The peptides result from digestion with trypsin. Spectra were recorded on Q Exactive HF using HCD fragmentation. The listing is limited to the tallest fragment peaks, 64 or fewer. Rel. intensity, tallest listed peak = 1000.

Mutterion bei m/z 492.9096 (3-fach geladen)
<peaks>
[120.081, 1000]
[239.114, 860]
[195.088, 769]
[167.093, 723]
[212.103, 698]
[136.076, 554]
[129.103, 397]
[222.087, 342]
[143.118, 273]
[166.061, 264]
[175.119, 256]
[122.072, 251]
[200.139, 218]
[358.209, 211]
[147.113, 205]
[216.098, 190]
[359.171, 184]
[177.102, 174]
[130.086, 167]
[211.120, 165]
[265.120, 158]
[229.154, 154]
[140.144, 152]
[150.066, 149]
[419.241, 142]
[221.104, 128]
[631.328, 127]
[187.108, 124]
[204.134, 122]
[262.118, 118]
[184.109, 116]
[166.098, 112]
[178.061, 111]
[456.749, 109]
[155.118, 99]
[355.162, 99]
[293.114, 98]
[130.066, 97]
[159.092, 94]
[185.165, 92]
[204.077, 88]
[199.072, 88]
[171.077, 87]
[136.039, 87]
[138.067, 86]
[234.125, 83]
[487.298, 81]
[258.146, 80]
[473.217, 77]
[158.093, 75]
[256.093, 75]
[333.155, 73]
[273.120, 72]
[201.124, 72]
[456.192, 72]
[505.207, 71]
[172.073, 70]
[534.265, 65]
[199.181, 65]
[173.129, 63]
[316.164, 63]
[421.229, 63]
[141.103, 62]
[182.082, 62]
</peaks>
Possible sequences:
1) (+57.02)-FQDGVLEPDFPR (prob. 70%)
Matched peaks: 120.081 [imm. F], 158.093 [y1-NH3], 175.119 [y1], 177.102 [a1], 316.164 [y5²⁺], 333.155 [b2], 419.241 [y3], 505.207 [b4], 534.265 [y4], 631.328 [y5]